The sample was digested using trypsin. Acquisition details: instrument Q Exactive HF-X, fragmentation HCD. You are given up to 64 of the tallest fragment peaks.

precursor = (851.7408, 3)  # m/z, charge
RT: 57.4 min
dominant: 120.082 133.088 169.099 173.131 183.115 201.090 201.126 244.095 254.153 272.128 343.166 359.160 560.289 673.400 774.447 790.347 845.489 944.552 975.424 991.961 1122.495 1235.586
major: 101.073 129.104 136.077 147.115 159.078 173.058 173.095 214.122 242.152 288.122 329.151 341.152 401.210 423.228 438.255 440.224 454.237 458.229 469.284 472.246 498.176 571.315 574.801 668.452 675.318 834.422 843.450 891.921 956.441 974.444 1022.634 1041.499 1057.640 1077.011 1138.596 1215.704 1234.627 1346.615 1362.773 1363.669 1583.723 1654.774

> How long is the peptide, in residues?
It has 23 residues.

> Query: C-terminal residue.
K = lysine.

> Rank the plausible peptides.
LSAEAVAEQAGYQLFGQN[Deamidated]DHFEK
Match confidence: high
Competing matches: n/a

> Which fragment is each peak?
| m/z | ion |
|---|---|
| 101.073 | imm. Q |
| 120.082 | imm. F |
| 129.104 | y1-H2O+ |
| 136.077 | imm. Y |
| 147.115 | y1+ |
| 159.078 | int(SA) |
| 173.095 | int(AE-CO) |
| 173.131 | a2+ |
| 183.115 | b2-H2O+ |
| 201.090 | int(AE) |
| 201.126 | b2+ |
| 242.152 | int(QL) |
| 244.095 | int(QN[Deamidated]) |
| 254.153 | b3-H2O+ |
| 272.128 | int(AEA) |
| 288.122 | int(SAE) |
| 329.151 | int(AEQ) |
| 359.160 | int(SAEA) |
| 401.210 | b4+ |
| 423.228 | y3+ |
| 454.237 | b5-H2O+ |
| 472.246 | b5+ |
| 560.289 | y4+ |
| 571.315 | b6+ |
| 675.318 | y5+ |
| 790.347 | y6+ |
| 891.921 | y15++ |
| 956.441 | y16++ |
| 975.424 | y8+ |
| 991.961 | y17++ |
| 1041.499 | y18++ |
| 1077.011 | y19++ |
| 1122.495 | y9+ |
| 1235.586 | y10+ |
| 1346.615 | y11-NH3+ |
| 1583.723 | y13+ |
| 1654.774 | y14+ |

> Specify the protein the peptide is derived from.
5'(3')-deoxyribonucleotidase (C122C_0430, A0ABM9V2N8, Leuconostoc gasicomitatum), residues 172 to 194.

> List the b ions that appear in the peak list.
b2, b4, b5 and b6.

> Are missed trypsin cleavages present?
Missed cleavages: none.